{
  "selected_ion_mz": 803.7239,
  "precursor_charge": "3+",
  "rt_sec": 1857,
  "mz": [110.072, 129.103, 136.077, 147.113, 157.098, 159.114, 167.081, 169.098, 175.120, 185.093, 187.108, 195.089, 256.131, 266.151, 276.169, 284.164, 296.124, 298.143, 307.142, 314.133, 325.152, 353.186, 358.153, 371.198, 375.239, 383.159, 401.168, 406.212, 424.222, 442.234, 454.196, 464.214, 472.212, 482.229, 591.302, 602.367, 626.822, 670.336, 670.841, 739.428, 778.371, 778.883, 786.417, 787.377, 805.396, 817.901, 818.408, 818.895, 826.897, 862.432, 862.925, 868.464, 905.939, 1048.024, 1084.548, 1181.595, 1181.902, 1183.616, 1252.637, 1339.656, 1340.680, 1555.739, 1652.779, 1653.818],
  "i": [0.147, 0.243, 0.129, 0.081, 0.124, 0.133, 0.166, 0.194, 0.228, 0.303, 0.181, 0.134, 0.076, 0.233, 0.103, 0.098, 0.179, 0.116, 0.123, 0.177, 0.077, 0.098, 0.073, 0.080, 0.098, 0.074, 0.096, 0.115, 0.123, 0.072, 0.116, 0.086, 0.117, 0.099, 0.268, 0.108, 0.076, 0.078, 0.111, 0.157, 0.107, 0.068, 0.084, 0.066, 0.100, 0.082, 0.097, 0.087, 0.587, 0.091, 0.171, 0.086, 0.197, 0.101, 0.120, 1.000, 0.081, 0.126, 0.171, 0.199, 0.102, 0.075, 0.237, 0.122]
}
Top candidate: VSEPSVSAPSESAPSEEHNLVTR (confident)
Monoisotopic mass: 2408.1456 Da
Mass error: +1.8 ppm
Explained intensity: 71%
Precursor neutral mass: 2408.150 Da
What each peak is: 175.120 -> y1, 276.169 -> y2, 375.239 -> y3, 602.367 -> y5, 739.428 -> y6, 868.464 -> y7, 1084.548 -> y9, 1181.595 -> y10, 591.302 -> y10++, 1252.637 -> y11, 626.822 -> y11++, 1339.656 -> y12, 670.336 -> y12++, 1555.739 -> y14, 778.371 -> y14++, 1652.779 -> y15, 826.897 -> y15++, 862.432 -> y16++, 905.939 -> y17++, 187.108 -> b2, 817.901 -> y15-H2O++, 169.098 -> b2-H2O, 298.143 -> b3-H2O, 482.229 -> b5-H2O, 159.114 -> a2, 157.098 -> int PS-CO, 167.081 -> int PS-H2O, 185.093 -> int PS, 256.131 -> int SAP, 266.151 -> int PSV-H2O, 284.164 -> int PSV, 296.124 -> int SEP-H2O, 314.133 -> int SEP, 401.168 -> int SEPS, 442.234 -> int PSVSA, 110.072 -> immonium H, 670.841 -> y12++ isotope, 818.408 -> y15-H2O++ isotope

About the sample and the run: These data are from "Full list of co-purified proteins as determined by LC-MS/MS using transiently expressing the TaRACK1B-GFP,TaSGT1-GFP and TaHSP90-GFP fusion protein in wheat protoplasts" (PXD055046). Organism of origin: Triticum aestivum. Protoplasts harvested 16 h after transfection, lysed, immunoprecipitated on beads, glycine elution; SDS lysis, overnight trypsin digestion, C18 desalting; nanoLC (Easy nLC) Q Exactive LC-MS/MS, data-dependent acquisition. Experimental condition: material: protoplasts; genotype: transient expression of TaSGT1-GFP; treatment: bait TaSGT1-GFP; time: 16 h after transfection; extract: immunoprecipitation eluate. The enzyme used for digestion was trypsin. Dissociation method: HCD.